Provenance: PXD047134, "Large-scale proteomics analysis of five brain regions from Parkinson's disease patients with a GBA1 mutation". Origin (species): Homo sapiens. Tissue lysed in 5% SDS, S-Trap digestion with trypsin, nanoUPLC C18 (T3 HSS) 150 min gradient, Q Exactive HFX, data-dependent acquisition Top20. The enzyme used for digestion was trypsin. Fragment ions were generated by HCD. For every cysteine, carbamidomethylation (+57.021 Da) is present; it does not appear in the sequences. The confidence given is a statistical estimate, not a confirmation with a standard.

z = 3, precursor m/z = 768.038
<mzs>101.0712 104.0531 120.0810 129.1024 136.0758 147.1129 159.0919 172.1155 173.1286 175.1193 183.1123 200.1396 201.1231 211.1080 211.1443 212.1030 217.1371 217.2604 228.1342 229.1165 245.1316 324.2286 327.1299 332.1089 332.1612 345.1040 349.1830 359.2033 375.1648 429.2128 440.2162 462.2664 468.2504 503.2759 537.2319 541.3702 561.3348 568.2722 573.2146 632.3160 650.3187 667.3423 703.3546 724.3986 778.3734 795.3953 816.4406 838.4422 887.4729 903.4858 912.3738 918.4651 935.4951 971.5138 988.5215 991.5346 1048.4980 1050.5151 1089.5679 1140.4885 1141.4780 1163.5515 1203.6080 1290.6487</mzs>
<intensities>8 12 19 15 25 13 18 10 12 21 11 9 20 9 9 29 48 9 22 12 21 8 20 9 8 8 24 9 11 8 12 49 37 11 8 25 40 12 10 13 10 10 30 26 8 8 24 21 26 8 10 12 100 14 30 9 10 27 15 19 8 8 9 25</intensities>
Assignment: LNPDNLQGGDDLDPNYVLSSR
Confidence: 0.99
Molecular formula: C97H152N28O37; Share of listed intensity explained: 54%; Backbone bonds with an ion: 12 of 20; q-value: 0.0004; Protein match: Creatine kinase B-type (CKB, P12277); Residues: 110-130; Protein's organism: Homo sapiens
Peak labels: 175.1193 (y(1)+); 349.1830 (y(3)+); 462.2664 (y(4)+); 561.3348 (y(5)+); 724.3986 (y(6)+); 838.4422 (y(7)+); 935.4951 (y(8)+); 468.2504 (y(8)++); 1050.5151 (y(9)+); 228.1342 (b(2)+); 440.2162 (b(4)+); 667.3423 (b(6)+); 795.3953 (b(7)+); 918.4651 (y(8)-NH3+); 211.1080 (b(2)-NH3+); 537.2319 (b(5)-NH3+); 650.3187 (b(6)-NH3+); 778.3734 (b(7)-NH3+); 200.1396 (a(2)+); 173.1286 (LS-CO internal); 183.1123 (LS-H2O internal); 201.1231 (LS internal); 212.1030 (NP internal); 229.1165 (DL internal); 327.1299 (NPD internal); 345.1040 (GGDD internal); 375.1648 (PNY internal); 568.2722 (PDNLQ internal); 101.0712 (immonium Q); 136.0758 (immonium Y)